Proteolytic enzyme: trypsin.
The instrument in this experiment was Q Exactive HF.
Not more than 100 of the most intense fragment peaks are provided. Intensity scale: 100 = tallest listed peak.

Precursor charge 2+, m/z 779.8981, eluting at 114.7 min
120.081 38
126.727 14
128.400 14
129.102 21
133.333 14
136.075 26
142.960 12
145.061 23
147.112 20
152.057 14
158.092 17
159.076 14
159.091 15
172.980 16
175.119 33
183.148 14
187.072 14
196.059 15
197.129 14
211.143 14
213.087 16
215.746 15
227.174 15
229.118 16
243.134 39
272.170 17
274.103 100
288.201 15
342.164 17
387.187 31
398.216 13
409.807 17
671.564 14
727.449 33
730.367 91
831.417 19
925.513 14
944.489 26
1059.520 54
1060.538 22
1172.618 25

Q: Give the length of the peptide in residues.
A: 14 residues in total.

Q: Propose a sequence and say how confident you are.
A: SGELIDLTPGLC[Carbamidomethyl]QR
P(correct): 0.99

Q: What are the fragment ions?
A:
145.061  b2
158.092  y1-17
159.076  internal-GE-28
175.119  y1
187.072  internal-GE
227.174  internal-LI
229.118  internal-ID
243.134  internal-EL
274.103  b3
387.187  b4
730.367  y6
831.417  y7
944.489  y8
1059.520  y9
1172.618  y10

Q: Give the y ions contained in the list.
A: y1, y6, y7, y8, y9 and y10.

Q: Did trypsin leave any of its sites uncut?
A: Missed cleavages: none.